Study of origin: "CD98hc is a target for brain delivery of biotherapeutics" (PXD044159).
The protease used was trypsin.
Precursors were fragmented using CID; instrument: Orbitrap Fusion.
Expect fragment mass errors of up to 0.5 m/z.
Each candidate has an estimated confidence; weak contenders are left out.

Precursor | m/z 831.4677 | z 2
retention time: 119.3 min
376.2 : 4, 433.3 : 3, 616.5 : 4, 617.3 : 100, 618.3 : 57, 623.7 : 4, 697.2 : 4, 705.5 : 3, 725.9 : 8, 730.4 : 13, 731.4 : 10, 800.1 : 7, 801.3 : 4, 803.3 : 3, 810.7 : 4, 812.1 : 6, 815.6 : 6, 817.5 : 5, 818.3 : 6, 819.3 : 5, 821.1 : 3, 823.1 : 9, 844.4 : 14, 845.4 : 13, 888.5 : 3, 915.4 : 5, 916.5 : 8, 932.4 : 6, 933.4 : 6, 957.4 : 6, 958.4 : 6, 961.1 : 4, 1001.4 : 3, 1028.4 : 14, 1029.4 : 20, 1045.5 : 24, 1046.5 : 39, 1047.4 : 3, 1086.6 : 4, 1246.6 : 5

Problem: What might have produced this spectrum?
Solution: VLGFC[Carbamidomethyl]QLNLPSGK[TMT6plex], high, 99%

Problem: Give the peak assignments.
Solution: 376.2 -> y1+ | 433.3 -> y2+ | 617.3 -> y4+ | 730.4 -> y5+ | 801.3 -> b7-NH3+ | 818.3 -> b7+ | 844.4 -> y6+ | 915.4 -> b8-NH3+ | 932.4 -> b8+ | 957.4 -> y7+ | 1028.4 -> b9-NH3+ | 1045.5 -> b9+

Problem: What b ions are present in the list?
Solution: b7, b8 and b9.

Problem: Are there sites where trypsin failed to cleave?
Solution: None.